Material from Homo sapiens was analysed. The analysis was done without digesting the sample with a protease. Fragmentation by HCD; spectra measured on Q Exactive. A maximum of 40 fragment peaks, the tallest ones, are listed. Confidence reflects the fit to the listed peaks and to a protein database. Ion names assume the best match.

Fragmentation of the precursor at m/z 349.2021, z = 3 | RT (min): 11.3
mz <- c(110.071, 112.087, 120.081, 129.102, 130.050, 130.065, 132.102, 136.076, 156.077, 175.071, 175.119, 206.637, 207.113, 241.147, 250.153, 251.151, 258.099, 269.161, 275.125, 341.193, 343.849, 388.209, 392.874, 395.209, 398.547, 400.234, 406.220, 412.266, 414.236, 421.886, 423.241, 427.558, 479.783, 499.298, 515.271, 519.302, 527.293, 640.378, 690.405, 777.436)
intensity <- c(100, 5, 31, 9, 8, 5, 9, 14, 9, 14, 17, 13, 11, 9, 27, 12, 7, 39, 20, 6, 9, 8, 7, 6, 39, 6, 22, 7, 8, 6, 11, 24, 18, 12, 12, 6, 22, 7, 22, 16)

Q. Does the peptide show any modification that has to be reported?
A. No, none.

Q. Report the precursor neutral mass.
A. 1044.584 Da, from (m/z − 1.00728) × 3.

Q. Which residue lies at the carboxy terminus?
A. Leucine or isoleucine (L/I)

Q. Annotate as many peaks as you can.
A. 132.102 y1, 269.161 y2, 406.220 y3, 519.302 y4, 479.783 y8²⁺, 341.193 b3, 527.293 b5, 640.378 b6, 777.436 b7, 251.151 y2-H2O, 388.209 y3-H2O, 499.298 a5, 690.405 int. PRSVIH, 110.071 imm(H), 112.087 imm(R-NH3)

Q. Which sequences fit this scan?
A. SPRSVIHHL 99%

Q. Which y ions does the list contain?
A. y1, y2, y3, y4 and y8.

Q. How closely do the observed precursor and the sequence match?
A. With a calculated m/z of 349.2016, the error comes to +1.5 ppm.